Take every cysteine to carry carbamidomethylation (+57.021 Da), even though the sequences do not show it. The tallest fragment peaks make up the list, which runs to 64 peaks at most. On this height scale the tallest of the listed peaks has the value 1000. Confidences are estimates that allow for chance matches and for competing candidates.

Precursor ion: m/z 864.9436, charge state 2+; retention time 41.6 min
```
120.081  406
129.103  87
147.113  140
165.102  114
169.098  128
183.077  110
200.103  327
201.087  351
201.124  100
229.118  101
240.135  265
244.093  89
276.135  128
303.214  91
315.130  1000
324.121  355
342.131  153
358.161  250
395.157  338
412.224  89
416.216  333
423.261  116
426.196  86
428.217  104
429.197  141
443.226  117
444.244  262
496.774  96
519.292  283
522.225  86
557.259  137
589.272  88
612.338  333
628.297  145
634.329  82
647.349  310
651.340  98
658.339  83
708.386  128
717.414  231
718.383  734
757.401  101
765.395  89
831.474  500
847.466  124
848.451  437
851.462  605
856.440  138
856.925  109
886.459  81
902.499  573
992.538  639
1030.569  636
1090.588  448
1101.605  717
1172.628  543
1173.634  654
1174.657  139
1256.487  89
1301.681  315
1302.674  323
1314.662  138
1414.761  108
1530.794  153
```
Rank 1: AQDLEAAQALAQSERK
Match confidence: 99%
Modified residues: none | Molecular formula: C71H121N23O27 | Precursor mass error: -4.4 ppm | Share of listed intensity explained: 56% | Source protein: Unconventional myosin-Vb (MYO5B, Q9ULV0) | Protein's organism: Homo sapiens | Residues whose order the peaks leave open: A1-Q2, S13-E14
Labelled peaks:
```
120.081  406 ?
129.103  87 y1-H2O
147.113  140 y1
165.102  114 ?
169.098  128 ?
183.077  110 b2-NH3
200.103  327 b2
201.087  351 int(EA)
201.124  100 int(DL-CO)
229.118  101 int(DL)
240.135  265 ?
244.093  89 int(QD)
276.135  128 ?
303.214  91 y2
315.130  1000 b3
324.121  355 ?
342.131  153 ?
358.161  250 int(DLE)
395.157  338 ?
412.224  89 ?
416.216  333 ?
423.261  116 ?
426.196  86 ?
428.217  104 b4
429.197  141 int(DLEA)
443.226  117 ?
444.244  262 ?
496.774  96 ?
519.292  283 y4
522.225  86 ?
557.259  137 b5
589.272  88 ?
612.338  333 ?
628.297  145 b6
634.329  82 ?
647.349  310 y5
651.340  98 y12++
658.339  83 ?
708.386  128 ?
717.414  231 ?
718.383  734 y6
757.401  101 ?
765.395  89 y14++
831.474  500 y7
847.466  124 ?
848.451  437 ?
851.462  605 ?
856.440  138 p-NH3++
856.925  109 ?
886.459  81 ?
902.499  573 y8
992.538  639 ?
1030.569  636 y9
1090.588  448 ?
1101.605  717 y10
1172.628  543 y11
1173.634  654 y11 iso1
1174.657  139 ?
1256.487  89 ?
1301.681  315 y12
1302.674  323 y12 iso1
1314.662  138 ?
1414.761  108 y13
1530.794  153 ?
```

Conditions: Organism: Homo sapiens. Digested with trypsin. Which fragmentation method? HCD.